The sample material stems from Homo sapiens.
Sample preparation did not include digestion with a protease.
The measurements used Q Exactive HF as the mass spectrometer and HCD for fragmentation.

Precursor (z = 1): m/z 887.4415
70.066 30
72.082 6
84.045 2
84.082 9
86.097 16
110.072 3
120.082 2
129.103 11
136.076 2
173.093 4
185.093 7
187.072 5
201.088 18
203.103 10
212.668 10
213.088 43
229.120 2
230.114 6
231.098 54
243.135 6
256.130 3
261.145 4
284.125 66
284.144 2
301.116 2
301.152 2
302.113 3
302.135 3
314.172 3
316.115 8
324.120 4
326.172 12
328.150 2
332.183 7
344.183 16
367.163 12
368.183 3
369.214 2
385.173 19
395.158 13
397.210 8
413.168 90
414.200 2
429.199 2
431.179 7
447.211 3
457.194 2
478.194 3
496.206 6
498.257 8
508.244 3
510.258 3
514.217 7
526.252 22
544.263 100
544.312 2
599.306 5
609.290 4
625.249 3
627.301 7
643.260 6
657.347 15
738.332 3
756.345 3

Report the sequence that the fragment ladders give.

Precursor (1+) at m/z 887.4415: neutral mass 886.434 Da.

Reading from the C-terminal end, the y series starts at water plus a proton (19.018):
y2 261.145: +242.127 = maybe E + L/I, or K + N; order not shown
y3 332.183: +71.038 = A
y4 447.211: +115.028 = D
y5 544.263: +97.052 = P
y6 657.347: +113.084 = L/I
Spacing between the final y ion and MH+: 230.09 = maybe E + T, or M + V; order not shown

The b series goes from the N-terminus, and its starting value is a proton (1.007):
b2 231.098: +230.091 = maybe E + T, or M + V; order not shown
b3 344.183: +113.085 = L/I
b? 627.301: +283.118 = maybe P + W; order not shown
b? 756.345: +129.044 = E
Gap from the last b ion to MH+ - H2O: 113.09 = L/I

Reading, N- to C-terminus: (230.091 Da)LPDAEL (unresolved stretches are given as masses). I and L are not distinguished.

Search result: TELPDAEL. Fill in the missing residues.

TE accounts for the 230.091 gap (calc. 230.090).
Peptide mass: 886.428 Da (calculated).

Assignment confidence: 99%
Annotated peaks:
261.145 y2+
332.183 y3+
447.211 y4+
544.263 y5+
657.347 y6+
231.098 b2+
344.183 b3+
627.301 b6+
756.345 b7+
243.135 y2-H2O+
314.172 y3-H2O+
429.199 y4-H2O+
526.252 y5-H2O+
609.290 b6-H2O+
738.332 b7-H2O+
203.103 a2+
599.306 a6+
284.125 internal PDA
316.115 internal DAE
326.172 internal LPD
397.210 internal LPDA
413.168 internal PDAE
70.066 imm. P
84.045 imm. E-H2O
86.097 imm. L/I